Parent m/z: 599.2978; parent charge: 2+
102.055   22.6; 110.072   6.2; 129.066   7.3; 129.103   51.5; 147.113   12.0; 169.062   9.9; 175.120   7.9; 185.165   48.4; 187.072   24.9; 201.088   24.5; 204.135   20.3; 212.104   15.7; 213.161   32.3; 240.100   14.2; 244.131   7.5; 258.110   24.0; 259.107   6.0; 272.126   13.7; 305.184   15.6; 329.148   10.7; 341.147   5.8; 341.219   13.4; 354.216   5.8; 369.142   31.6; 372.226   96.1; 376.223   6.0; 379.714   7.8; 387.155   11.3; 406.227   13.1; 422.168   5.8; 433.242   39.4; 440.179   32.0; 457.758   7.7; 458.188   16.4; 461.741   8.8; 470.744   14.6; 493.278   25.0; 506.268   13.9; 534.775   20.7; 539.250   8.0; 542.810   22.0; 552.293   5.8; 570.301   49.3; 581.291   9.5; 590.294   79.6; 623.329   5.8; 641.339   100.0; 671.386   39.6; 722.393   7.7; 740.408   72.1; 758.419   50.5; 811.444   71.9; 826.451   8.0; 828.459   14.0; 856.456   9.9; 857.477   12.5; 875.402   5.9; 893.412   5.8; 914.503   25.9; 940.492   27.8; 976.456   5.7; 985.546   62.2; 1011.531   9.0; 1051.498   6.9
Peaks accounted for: 147.113 [y1] | 204.135 [y2] | 305.184 [y3] | 376.223 [y4] | 433.242 [y5] | 570.301 [y6] | 641.339 [y7] | 740.408 [y8] | 811.444 [y9] | 406.227 [y9(2+)] | 940.492 [y10] | 470.744 [y10(2+)] | 1011.531 [y11] | 506.268 [y11(2+)] | 534.775 [y12(2+)] | 187.072 [b2] | 258.110 [b3] | 387.155 [b4] | 458.188 [b5] | 893.412 [b10] | 1051.498 [b12] | 129.103 [y1-18] | 552.293 [y6-18] | 623.329 [y7-18] | 722.393 [y8-18] | 461.741 [y10-18(2+)] | 169.062 [b2-18] | 240.100 [b3-18] | 369.142 [b4-18] | 440.179 [b5-18] | 539.250 [b6-18] | 875.402 [b10-18] | 976.456 [b11-18] | 102.055 [a1] | 590.294 [parent-18(2+)] | 129.066 [int GA] | 201.088 [int AE] | 272.126 [int AEA] | 329.148 [int GAEA] | 110.072 [immonium H]
Potential peptides:
- EGAEAVAHGATGK 99%
Modifications: none | Molecular formula: C49H80N16O19 | Error: +2.1 ppm | Share of listed intensity explained: 63% | Backbone bonds with an ion: 12 of 12 | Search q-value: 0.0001 | Neutral mass: 1196.581 Da

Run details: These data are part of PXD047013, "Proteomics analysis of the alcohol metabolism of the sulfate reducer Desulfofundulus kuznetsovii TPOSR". organism=Desulfofundulus sp. TPOSR. Sample conditions: strain: TPOSR (DSM 110707); genome: GCF_011393055.1; material: cells; treatment: lactate (20 mM) as electron donor; time: mid-exponential phase. The sample was digested using trypsin. Instrument used: Orbitrap Exploris 480. Fragmentation used: HCD.